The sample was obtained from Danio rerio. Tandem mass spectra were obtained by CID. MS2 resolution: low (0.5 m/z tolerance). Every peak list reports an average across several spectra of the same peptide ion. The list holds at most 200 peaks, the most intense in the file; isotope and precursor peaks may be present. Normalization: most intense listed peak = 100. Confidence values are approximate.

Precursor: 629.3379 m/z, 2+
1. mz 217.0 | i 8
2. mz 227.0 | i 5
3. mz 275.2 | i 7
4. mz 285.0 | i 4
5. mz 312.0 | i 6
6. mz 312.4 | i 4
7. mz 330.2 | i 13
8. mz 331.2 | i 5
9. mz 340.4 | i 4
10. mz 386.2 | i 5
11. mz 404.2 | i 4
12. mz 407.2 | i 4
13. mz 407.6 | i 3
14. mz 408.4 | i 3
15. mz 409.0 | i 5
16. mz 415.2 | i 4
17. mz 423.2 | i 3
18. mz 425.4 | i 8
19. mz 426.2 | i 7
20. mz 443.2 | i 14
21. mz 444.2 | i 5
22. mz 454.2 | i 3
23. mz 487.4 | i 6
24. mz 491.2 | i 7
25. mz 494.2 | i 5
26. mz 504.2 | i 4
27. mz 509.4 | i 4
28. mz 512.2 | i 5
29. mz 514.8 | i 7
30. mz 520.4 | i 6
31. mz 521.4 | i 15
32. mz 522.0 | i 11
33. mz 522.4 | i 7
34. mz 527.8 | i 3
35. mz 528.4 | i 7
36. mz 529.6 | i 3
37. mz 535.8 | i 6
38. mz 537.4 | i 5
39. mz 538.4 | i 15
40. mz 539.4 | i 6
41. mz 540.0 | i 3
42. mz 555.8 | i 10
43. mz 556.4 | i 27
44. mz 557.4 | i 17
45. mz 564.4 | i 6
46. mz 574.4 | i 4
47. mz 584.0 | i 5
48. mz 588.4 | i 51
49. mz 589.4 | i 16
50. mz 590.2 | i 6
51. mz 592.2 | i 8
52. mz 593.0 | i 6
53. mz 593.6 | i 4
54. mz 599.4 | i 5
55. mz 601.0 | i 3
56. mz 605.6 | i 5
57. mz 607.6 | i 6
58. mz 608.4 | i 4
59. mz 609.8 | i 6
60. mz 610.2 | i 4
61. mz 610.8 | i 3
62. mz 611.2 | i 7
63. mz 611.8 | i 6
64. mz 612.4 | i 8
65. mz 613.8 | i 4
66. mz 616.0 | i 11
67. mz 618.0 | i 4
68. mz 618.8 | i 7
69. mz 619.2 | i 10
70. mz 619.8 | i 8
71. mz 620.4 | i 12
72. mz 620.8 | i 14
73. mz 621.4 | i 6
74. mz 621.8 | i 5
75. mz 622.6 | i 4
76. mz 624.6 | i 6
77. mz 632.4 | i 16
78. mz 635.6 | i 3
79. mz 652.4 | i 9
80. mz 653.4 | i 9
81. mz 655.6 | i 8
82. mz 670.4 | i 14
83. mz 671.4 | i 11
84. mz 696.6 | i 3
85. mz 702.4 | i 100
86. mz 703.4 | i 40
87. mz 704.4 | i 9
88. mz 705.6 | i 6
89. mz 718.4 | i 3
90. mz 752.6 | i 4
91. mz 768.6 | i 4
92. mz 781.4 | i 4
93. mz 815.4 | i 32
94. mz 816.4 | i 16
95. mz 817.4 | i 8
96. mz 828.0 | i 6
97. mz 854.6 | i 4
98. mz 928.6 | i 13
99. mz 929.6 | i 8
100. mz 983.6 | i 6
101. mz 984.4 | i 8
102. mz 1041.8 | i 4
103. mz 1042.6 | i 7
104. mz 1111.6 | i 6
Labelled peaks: b2 217.0 | y2 275.2 | b3 330.2 | y3-H2O 386.2 | y3 404.2 | b4-H2O 425.4 | b4 443.2 | b4 isotope 444.2 | y4 491.2 | y9^2 521.4 | b5-H2O 538.4 | b5-H2O isotope 539.4 | b5 556.4 | y5 588.4 | y5 isotope 589.4 | prec-H2O^2 620.4 | b6-H2O 652.4 | b6 670.4 | y6 702.4 | y6 isotope 703.4 | y7 815.4 | y7 isotope 816.4 | b8 854.6 | y8 928.6 | y8 isotope 929.6 | b9 983.6 | b10 1111.6
Candidate: SELLLNPSEQK
Estimated probability: 99%
Modifications: none
Molecular formula: C54H92N14O20
Calculated mass: 1256.6612 Da